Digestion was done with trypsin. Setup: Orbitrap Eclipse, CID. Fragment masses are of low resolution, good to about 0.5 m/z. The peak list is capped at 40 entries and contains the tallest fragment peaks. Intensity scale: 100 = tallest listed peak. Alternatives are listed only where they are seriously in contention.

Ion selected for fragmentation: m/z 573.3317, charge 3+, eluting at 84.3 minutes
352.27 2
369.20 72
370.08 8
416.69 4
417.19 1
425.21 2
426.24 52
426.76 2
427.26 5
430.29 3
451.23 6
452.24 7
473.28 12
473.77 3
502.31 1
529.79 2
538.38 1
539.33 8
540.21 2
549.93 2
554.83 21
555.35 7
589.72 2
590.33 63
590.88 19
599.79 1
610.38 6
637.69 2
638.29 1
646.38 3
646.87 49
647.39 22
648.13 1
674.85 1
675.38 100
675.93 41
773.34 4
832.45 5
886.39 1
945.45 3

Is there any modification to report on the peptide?
The answer is yes: a TMTpro tag on the N-terminus.

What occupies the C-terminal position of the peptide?
R, that is, arginine.

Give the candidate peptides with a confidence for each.
(+304.21)-AEVVELYALGPPR - 0.99

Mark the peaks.
369.20 (y3) | 426.24 (y4) | 539.33 (y5) | 610.38 (y6) | 773.34 (y7) | 832.45 (b5) | 945.45 (b6) | 473.28 (b6²⁺) | 554.83 (b7²⁺) | 590.33 (b8²⁺) | 646.87 (b9²⁺) | 675.38 (b10²⁺) | 370.08 (y3 13C) | 540.21 (y5 13C)

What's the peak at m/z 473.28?
At m/z 473.28: b6²⁺, corresponding to the first 6 residues (AEVVEL), charge 2+.

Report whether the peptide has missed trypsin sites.
No missed sites.

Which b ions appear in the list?
b5, b6, b7, b8, b9 and b10.